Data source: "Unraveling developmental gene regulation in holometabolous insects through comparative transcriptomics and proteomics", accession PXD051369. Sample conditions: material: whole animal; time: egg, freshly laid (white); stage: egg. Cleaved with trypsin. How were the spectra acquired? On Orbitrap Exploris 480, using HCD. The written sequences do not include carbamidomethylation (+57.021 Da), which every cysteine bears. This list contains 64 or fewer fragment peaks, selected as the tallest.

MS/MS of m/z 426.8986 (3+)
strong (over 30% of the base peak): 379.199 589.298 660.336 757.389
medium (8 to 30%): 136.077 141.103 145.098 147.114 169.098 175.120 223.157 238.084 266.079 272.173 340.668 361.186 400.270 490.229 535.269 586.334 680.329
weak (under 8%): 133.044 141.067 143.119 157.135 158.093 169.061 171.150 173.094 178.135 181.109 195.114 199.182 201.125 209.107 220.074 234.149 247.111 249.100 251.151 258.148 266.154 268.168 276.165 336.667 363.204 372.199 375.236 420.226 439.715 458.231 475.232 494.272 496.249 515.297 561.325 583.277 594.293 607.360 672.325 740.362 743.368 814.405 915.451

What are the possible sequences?
HIITAAHCVTR
Assignment confidence: 0.99

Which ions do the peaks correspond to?
- y1, 175.120
- y2, 276.165
- y3, 375.236
- y4, 535.269
- y5, 672.325
- y5++, 336.667
- y6, 743.368
- y7, 814.405
- y8, 915.451
- y8++, 458.231
- b2, 251.151
- b6, 607.360
- y1-NH3, 158.093
- a2, 223.157
- C(cam) immonium, 133.044